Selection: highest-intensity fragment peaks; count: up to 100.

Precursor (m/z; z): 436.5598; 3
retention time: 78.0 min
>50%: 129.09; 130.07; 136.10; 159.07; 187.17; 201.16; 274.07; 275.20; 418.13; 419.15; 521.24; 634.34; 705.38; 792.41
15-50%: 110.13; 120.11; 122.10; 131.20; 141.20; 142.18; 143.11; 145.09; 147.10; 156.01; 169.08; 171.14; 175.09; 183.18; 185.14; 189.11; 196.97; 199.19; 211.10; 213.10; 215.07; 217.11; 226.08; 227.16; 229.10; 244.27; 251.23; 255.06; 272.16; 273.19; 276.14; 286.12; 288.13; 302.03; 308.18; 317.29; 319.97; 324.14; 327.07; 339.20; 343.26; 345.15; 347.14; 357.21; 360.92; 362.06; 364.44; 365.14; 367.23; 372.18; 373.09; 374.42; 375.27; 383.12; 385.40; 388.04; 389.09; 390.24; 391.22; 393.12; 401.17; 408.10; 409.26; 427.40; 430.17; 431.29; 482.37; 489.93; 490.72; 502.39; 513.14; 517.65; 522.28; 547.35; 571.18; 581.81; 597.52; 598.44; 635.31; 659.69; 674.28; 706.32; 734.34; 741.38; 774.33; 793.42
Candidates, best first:
  LTDWSALMDKK | 99%
PTMs: none; Formula: C58H94N14O18S; Mass error: -1.2 ppm; Intensity explained: 29%; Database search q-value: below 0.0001; Protein: Serine/threonine-protein kinase N2 (Pkn2, Q8BWW9); Species: Mus musculus; Measured neutral mass: 1306.658 Da; Residues the ladder does not order: L1-T2
Peaks accounted for: y7 792.41, y2 275.20, imm(W) 159.07, y1-H2O 129.09, a2 187.17, y6 705.38, y4 521.24, y5 634.34, y3 390.24, y7 isotope 793.42, y1 147.10, b2 215.07, y8^2 489.93, y9^2 547.35, y6 isotope 706.32, y4 isotope 522.28, y3-H2O 372.18, y5 isotope 635.31, b6 674.28

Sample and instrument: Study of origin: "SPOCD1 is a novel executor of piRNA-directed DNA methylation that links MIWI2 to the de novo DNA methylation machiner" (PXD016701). Source organism: Mus musculus. Experimental condition: material: foetal testis; time: embryonic day 16.5; genotype: wild type; treatment: benzonase; extract: anti-HA immunoprecipitation. The digesting enzyme was trypsin. Setup: Orbitrap Fusion Lumos, HCD. Fragment m/z values are accurate only to about 0.5.